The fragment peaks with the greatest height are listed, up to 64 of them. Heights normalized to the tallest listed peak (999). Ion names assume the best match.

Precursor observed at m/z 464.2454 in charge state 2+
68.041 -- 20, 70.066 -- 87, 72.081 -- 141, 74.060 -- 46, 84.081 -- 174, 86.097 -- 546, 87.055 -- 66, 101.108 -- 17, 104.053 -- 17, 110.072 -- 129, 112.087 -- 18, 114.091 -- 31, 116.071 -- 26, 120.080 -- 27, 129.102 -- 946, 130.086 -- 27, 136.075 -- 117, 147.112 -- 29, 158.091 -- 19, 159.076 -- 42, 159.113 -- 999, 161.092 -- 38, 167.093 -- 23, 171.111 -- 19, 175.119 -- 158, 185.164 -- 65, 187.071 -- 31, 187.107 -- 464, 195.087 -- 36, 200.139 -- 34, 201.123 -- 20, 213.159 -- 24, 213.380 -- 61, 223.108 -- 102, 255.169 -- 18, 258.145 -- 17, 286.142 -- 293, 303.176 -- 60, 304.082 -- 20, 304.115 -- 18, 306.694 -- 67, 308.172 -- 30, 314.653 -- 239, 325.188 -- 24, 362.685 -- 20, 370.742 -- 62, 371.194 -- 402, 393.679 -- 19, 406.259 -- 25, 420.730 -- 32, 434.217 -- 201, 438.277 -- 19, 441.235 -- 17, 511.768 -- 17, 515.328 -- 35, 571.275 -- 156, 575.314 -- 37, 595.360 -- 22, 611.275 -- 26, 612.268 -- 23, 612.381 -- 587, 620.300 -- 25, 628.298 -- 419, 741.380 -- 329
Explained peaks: 175.119 -> y1 +R; 303.176 -> y2 +Q; 434.217 -> y3 +M; 571.275 -> y4 +H; 286.142 -> y4^2; 628.298 -> y5 +G; 314.653 -> y5^2; 741.380 -> y6 +L; 371.194 -> y6^2; 420.730 -> y7^2 +V; 187.107 -> b2 +SV; 158.091 -> y1-17; 611.275 -> y5-17; 159.113 -> a2; 167.093 -> int(GH-28); 171.111 -> int(LG); 185.164 -> int(VL-28); 195.087 -> int(GH); 213.159 -> int(VL); 308.172 -> int(LGH); 72.081 -> immonium V; 86.097 -> immonium L/I; 104.053 -> immonium M; 110.072 -> immonium H; 112.087 -> immonium R-17
Potential peptides: {"SVLGHMQR": 0.99}
Molecular formula: C38H66N14O11S; Share of listed intensity explained: 62%; Cleavages seen: 7 of 7; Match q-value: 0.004; Measured neutral mass: 926.476 Da; Termini: one end was not made by the enzyme; Residues whose order the peaks leave open: none

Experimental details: organism=Maribacter sp. MAR_2009_72. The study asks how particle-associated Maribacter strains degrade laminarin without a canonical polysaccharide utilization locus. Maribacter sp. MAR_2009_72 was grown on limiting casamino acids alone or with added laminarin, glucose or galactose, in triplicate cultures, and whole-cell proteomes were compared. Conditions of this sample: strain: MAR_2009_72 (DSM 29384); material: cells; medium: HaHa_100V with 0.3 g/L casamino acids; treatment: galactose; dose: 2 g/L; time: harvest at OD600 0.25. Digestion was done with trypsin. Spectra from Q Exactive HF, fragmentation method HCD.